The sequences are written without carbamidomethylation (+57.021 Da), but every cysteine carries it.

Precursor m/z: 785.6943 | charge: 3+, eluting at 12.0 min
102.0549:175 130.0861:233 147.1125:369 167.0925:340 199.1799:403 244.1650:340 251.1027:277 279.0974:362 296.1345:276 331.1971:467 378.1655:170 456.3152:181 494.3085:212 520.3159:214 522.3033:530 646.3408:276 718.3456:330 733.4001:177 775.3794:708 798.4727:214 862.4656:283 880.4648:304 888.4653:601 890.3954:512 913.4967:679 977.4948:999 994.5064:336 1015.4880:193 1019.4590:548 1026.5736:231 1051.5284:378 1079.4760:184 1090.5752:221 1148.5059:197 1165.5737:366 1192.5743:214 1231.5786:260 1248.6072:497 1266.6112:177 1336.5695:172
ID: DRFGLEGDEESTMLEESVSPK [99%]
PTMs: none
Molecular formula: C98H155N25O40S
Intensity explained: 36%
Bonds covered: 11 of 20
Peak assignments: 102.0549 (immonium E); 130.0861 (y1-NH3); 147.1125 (y1); 244.1650 (y2); 331.1971 (y3); 646.3408 (y6); 718.3456 (b6); 775.3794 (b7); 888.4653 (y8); 890.3954 (b8); 1019.4590 (b9); 1148.5059 (b10); 1336.5695 (b12)

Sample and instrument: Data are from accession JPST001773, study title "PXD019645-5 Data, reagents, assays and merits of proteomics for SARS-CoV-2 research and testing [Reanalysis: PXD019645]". Proteins were cut into peptides with trypsin. The experiment used Orbitrap Fusion Lumos as its mass spectrometer.